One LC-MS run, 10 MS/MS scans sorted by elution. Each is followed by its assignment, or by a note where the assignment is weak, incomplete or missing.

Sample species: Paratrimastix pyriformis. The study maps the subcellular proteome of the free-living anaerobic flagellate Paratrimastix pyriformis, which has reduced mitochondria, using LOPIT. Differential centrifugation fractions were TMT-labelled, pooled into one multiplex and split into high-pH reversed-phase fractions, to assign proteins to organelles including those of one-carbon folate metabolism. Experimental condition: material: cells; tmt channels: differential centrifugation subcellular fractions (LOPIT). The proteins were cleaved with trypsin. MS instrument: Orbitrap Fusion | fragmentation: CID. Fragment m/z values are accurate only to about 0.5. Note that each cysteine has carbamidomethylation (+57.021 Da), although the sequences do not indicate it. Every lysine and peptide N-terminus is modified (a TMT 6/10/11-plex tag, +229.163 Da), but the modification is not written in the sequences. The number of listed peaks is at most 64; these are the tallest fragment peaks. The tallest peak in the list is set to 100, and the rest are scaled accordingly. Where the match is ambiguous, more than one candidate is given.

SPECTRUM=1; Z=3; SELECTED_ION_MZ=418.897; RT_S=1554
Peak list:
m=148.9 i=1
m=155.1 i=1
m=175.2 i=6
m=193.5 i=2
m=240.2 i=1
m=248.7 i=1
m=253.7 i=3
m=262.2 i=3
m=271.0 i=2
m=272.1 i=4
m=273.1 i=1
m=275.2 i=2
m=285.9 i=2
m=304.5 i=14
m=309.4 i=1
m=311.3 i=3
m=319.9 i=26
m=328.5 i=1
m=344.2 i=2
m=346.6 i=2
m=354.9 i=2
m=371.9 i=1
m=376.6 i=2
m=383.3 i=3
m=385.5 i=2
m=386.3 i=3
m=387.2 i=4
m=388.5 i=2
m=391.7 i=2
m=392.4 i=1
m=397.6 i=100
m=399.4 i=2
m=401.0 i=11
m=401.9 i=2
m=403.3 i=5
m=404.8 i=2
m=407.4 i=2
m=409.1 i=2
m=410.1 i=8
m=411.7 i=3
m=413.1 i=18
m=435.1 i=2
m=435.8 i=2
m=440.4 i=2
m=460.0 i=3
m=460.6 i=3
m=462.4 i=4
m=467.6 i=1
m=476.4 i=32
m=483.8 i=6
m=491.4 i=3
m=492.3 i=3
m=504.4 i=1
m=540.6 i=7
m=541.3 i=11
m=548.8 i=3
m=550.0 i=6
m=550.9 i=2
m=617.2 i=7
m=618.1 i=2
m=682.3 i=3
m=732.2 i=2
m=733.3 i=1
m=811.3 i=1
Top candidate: RHDALEER (probable, 85%)
Chemical formula: C49[13C]4H88N17[15N]O17; Species: Paratrimastix pyriformis
Explained peaks:
175.2  y1
304.5  y2
617.2  y5
386.3  b1
262.2  b2^2
319.9  b3^2
476.4  b6^2
413.1  prec-18^3
618.1  y5 13C

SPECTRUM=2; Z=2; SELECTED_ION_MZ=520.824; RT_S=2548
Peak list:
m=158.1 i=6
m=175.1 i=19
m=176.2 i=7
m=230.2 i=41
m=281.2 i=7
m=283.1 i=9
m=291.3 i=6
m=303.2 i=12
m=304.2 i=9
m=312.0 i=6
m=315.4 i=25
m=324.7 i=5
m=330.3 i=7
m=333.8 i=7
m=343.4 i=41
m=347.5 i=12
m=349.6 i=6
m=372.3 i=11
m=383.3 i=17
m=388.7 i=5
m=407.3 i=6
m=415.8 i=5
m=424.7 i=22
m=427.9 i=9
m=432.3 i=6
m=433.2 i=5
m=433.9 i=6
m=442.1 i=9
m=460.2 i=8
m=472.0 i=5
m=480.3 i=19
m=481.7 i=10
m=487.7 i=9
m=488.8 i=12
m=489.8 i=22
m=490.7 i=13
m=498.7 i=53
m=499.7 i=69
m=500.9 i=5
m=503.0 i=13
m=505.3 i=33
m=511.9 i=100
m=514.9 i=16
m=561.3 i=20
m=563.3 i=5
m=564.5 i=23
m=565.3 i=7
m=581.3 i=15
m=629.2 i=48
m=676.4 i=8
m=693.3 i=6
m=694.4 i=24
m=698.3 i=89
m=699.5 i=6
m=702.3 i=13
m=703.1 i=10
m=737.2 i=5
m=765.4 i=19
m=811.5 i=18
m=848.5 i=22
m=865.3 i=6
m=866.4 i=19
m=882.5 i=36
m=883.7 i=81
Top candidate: IHTIATR (probable, 85%)
Chemical formula: C43[13C]4H82N13[15N]O12; Species: Paratrimastix pyriformis
Explained peaks:
175.1  y1
460.2  y4
561.3  y5
281.2  y5^2
698.3  y6
349.6  y6^2
343.4  b1
480.3  b2
581.3  b3
694.4  b4
765.4  b5
383.3  b5^2
866.4  b6
158.1  y1-17
563.3  b3-18
676.4  b4-18
848.5  b6-18
511.9  prec-18^2
699.5  y6 13C

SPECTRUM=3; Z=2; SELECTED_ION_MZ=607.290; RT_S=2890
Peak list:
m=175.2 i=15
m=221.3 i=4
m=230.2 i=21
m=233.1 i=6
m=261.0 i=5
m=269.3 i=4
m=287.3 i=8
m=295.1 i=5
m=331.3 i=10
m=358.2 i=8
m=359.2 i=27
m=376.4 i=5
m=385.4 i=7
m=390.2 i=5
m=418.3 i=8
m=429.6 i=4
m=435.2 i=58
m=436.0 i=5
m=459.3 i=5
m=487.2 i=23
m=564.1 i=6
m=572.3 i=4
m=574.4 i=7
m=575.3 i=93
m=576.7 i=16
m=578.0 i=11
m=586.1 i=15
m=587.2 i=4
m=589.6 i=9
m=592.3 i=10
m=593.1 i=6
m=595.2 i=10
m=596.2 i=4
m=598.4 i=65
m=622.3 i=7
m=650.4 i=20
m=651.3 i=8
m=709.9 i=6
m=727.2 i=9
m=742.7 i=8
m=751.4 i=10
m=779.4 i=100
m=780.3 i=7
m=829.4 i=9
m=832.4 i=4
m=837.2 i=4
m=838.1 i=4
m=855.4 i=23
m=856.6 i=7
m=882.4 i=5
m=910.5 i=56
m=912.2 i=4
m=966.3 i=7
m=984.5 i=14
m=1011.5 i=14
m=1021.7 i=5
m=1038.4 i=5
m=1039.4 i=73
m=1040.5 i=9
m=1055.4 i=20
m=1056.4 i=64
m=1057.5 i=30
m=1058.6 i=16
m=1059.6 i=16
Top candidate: EQYEMER (probable, 95%)
Chemical formula: C48[13C]4H81N12[15N]O18S; Species: Paratrimastix pyriformis
Explained peaks:
175.2  y1
435.2  y3
727.2  y5
855.4  y6
359.2  b1
487.2  b2
650.4  b3
779.4  b4
910.5  b5
1039.4  b6
331.3  a1
459.3  a2
622.3  a3
751.4  a4
882.4  a5
598.4  prec-18^2
436.0  y3 13C
651.3  b3 13C
780.3  b4 13C
1040.5  b6 13C

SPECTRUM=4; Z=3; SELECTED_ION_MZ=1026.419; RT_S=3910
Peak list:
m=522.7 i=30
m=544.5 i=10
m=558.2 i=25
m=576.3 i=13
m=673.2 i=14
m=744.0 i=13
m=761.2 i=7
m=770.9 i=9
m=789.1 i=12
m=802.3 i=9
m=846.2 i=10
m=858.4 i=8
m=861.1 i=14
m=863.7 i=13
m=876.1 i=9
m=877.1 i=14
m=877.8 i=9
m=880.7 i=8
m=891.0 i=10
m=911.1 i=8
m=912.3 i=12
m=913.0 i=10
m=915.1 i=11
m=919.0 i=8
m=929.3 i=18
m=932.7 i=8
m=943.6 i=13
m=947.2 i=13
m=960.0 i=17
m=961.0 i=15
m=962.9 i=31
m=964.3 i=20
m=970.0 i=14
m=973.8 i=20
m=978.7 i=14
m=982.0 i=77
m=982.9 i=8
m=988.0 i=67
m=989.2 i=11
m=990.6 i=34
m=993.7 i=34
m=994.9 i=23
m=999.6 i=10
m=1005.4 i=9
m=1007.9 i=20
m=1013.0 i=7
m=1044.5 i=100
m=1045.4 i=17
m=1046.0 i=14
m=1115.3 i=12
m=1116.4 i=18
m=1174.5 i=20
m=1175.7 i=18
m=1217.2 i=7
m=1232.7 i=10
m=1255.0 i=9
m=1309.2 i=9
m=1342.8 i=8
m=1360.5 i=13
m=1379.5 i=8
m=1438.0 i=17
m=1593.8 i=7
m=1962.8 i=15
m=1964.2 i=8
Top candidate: AEQDEGEGEGEDDDQEAPADADGDVER (secure, 99%)
Chemical formula: C117[13C]4H182N33[15N]O60; Species: Paratrimastix pyriformis
Explained peaks:
761.2  y7
876.1  y8
947.2  y9
1044.5  y10
522.7  y10^2
1115.3  y11
802.3  b5
1174.5  b9
1360.5  b11
1962.8  b16
982.0  b16^2
858.4  y8-18
943.6  y18-18^2
1342.8  b11-18
558.2  b3 or y5-17
673.2  b4 or y6-17
1175.7  b9 13C

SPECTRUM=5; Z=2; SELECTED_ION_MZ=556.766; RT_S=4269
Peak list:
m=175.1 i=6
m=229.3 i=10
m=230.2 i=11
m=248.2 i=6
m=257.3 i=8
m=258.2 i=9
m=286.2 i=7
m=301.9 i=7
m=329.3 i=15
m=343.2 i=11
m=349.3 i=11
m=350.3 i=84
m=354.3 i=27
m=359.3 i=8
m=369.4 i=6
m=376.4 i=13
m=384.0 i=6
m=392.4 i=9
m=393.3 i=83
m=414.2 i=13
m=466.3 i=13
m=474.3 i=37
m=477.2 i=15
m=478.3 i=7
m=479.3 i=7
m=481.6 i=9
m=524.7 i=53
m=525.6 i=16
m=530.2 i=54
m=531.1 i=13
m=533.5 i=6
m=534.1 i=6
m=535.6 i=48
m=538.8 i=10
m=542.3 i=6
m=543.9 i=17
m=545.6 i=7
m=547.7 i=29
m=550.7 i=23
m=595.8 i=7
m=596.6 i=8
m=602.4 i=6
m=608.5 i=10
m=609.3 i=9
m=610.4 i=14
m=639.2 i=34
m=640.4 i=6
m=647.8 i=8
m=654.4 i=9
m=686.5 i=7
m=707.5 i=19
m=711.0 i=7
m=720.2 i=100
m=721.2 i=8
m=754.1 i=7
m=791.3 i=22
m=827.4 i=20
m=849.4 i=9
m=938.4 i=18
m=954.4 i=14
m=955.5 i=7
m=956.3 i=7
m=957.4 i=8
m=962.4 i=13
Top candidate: EDMDAFR (uncertain, 55%)
Explained peaks:
175.1  y1
393.3  y3
639.2  y5
474.3  b2
720.2  b4
791.3  b5
938.4  b6
547.7  prec-18^2
721.2  b4 13C

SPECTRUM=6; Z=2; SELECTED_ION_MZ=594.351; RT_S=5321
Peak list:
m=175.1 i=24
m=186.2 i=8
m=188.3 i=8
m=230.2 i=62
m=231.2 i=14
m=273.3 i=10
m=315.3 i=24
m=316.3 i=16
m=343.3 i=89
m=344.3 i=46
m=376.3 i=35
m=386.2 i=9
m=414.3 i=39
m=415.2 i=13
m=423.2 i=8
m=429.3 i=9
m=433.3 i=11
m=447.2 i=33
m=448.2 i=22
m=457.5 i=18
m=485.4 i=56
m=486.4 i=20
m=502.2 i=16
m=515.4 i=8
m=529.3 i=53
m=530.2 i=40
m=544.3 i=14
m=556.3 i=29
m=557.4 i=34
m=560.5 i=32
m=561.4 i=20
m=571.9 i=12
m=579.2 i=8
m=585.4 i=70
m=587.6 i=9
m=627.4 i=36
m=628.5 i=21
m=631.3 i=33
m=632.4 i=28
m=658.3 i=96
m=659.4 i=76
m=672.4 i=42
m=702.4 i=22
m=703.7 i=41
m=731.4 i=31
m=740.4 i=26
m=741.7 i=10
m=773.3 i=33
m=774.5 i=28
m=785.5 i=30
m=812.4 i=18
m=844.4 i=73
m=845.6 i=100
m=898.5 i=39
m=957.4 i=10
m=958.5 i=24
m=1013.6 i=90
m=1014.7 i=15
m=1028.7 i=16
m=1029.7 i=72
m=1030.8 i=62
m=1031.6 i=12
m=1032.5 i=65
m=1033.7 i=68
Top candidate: NISQLIDR (probable, 90%)
Chemical formula: C48[13C]4H91N14[15N]O16; Species: Paratrimastix pyriformis
Explained peaks:
175.1  y1
731.4  y6
844.4  y7
423.2  y7^2
457.5  b2
544.3  b3
672.4  b4
785.5  b5
898.5  b6
1013.6  b7
386.2  y3-17
429.3  a2
585.4  prec-18^2
1014.7  b7 13C

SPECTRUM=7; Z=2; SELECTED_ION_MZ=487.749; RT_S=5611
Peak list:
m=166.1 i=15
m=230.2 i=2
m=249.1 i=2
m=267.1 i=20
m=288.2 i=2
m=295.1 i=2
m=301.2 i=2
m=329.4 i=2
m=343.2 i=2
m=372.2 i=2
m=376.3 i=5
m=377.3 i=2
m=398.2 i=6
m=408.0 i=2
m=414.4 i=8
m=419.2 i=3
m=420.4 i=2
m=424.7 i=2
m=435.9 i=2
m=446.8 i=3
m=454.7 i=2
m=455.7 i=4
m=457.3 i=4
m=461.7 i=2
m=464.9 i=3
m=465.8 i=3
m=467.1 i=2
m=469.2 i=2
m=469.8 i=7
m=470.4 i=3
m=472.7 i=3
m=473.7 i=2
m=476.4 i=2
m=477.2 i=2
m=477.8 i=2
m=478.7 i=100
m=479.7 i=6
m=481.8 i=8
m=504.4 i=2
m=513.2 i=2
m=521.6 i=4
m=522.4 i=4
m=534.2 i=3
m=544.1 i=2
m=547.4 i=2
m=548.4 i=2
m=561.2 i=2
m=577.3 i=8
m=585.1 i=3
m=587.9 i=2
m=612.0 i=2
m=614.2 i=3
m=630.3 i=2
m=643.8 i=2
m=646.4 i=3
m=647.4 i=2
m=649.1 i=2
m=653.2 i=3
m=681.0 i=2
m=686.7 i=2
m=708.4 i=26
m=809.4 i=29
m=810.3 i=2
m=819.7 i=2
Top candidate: not identified

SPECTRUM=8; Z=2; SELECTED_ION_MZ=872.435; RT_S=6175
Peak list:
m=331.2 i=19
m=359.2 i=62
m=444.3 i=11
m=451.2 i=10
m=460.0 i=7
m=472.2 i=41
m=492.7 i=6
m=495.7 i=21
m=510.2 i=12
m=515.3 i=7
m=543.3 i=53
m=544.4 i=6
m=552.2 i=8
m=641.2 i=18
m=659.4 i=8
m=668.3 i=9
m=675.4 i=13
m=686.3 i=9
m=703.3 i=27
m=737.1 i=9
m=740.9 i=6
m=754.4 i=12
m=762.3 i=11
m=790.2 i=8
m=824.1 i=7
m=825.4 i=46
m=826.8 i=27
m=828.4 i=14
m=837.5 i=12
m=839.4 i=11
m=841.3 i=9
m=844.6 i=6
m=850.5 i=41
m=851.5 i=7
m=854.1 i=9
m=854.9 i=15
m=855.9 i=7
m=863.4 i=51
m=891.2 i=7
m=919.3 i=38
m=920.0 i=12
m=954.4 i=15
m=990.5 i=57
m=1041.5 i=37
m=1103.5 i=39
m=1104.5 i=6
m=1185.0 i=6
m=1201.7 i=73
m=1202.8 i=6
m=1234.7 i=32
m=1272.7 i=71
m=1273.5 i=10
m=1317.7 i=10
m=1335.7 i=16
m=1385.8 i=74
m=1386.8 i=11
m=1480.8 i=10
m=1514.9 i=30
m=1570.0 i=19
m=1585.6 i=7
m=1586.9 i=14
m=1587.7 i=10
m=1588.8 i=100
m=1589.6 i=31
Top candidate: not identified

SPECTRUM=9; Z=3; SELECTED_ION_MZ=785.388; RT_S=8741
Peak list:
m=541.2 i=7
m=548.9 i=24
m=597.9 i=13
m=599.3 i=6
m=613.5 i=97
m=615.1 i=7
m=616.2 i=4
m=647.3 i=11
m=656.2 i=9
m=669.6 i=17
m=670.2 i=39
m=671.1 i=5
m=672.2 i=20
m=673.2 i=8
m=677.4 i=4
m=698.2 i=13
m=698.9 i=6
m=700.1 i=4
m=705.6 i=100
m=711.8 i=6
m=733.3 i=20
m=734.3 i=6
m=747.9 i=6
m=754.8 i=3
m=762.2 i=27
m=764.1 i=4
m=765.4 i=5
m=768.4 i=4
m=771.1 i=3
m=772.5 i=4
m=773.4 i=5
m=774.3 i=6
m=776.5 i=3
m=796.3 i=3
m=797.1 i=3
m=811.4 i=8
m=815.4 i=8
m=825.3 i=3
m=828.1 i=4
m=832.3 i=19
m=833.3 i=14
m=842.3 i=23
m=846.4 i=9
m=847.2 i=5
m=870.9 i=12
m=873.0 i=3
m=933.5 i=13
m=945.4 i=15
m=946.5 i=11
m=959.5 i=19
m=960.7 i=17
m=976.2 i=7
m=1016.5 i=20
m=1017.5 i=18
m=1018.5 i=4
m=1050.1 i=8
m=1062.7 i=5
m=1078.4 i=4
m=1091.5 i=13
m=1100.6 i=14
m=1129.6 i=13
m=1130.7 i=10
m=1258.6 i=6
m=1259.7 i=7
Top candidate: not identified

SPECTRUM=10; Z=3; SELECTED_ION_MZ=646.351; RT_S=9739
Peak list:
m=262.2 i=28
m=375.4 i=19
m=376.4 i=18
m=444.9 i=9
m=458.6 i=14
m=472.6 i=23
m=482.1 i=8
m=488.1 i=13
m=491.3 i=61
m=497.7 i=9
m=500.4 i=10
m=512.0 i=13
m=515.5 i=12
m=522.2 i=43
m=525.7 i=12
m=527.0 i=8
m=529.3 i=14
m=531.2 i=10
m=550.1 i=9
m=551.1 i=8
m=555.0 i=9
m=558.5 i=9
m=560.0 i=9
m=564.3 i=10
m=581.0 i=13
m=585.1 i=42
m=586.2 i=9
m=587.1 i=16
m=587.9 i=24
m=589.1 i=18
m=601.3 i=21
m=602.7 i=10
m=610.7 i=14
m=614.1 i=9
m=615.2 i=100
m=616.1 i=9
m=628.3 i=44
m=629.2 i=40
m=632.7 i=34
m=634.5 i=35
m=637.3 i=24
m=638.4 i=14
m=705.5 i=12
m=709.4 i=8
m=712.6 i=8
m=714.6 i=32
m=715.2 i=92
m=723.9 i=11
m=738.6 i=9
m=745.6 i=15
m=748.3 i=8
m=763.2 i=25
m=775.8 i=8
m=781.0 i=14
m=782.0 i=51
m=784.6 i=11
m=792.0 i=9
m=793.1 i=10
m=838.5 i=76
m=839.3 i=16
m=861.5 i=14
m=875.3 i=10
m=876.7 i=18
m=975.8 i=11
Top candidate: FGEAGAVTVLCDLLSR (probable, 95%)
Chemical formula: C82[13C]4H142N21[15N]O26S
Explained peaks:
262.2  y2
375.4  y3
876.7  y7
975.8  y8
781.0  y15^2
634.5  b4
861.5  b7
482.1  b8^2
587.9  b10^2
782.0  b13^2
838.5  b14^2